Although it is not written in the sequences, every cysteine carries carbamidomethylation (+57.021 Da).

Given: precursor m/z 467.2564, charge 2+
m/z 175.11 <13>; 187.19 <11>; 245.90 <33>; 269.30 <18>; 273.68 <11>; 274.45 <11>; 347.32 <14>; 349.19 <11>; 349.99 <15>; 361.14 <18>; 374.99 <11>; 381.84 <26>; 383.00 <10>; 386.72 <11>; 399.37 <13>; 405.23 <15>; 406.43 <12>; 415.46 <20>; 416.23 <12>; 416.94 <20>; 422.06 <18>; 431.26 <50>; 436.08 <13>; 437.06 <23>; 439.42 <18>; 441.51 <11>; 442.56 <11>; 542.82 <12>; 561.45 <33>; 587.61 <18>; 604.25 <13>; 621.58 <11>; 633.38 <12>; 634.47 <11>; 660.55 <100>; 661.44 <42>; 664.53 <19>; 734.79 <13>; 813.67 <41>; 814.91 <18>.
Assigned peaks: 175.11 y(1), 660.55 y(5), 245.90 a(2), 661.44 y(5) isotope
What it could be:
1. WSFAK(ac)PR | 75%

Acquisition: Sample from Oryza sativa. Sample conditions: strain: Zhonghua 11 (japonica); material: seedlings; extract: anti-FLAG immunoprecipitation, in-gel trypsin digest. The mass spectrometer used for acquisition was LTQ Orbitrap Velos. MS2 resolution: low (0.5 m/z tolerance).